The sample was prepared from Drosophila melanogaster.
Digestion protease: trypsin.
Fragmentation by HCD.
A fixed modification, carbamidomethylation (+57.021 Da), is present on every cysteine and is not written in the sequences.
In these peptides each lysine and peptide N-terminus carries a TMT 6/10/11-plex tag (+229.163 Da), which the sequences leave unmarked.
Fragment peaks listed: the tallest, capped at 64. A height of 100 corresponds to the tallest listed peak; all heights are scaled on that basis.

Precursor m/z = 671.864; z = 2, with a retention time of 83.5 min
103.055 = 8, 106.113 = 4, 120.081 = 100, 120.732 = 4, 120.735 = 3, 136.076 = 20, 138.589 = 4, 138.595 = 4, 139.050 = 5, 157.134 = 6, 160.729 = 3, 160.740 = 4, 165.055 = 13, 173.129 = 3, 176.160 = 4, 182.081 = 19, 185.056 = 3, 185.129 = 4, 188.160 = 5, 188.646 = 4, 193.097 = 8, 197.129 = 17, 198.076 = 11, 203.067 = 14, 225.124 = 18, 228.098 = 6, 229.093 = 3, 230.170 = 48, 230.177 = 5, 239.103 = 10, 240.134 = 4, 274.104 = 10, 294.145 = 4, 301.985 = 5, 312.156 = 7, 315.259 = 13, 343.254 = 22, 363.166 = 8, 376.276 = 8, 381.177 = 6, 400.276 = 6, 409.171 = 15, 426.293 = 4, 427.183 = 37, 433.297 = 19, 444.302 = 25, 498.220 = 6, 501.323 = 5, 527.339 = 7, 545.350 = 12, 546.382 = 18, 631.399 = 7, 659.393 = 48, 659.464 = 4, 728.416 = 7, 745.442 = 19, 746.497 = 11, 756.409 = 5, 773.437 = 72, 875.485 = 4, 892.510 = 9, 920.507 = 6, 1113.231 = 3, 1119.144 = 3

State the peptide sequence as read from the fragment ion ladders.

Precursor m/z 671.864, charge 2+, neutral mass 1341.713 Da.

Reading from the N-terminal end, the b series starts at a proton (1.007):
b1 343.254: +342.247 = L/I with the terminal +229.16
b2 444.302: +101.048 = T
b3 545.350: +101.048 = T
b4 659.393: +114.043 = N
b5 773.437: +114.044 = N
b6 920.507: +147.070 = F
What is left from the last b ion to MH+ less water: 404.20 = residues not identified by this step

Reading, N- to C-terminus: LTTNNF(404.20 Da) (unresolved stretches are given as masses). L is written for L/I.

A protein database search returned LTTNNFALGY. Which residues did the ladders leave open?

404.20 = ALGY (calculated 404.206)
The whole peptide comes to 1341.713 Da, against 1341.713 measured.

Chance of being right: 0.99
Assignments: F immonium (120.081); Y immonium (136.076); int AL-CO (157.134); y1 (182.081); int AL (185.129); int NN (229.093); cleaved tag (230.170); y2 (239.103); a1 (315.259); b1 (343.254); b2-H2O (426.293); b2 (444.302); b3-H2O (527.339); b3 (545.350); a4 (631.399); b4 (659.393); a5 (745.442); b5-NH3 (756.409); b5 (773.437); a6 (892.510); b6 (920.507)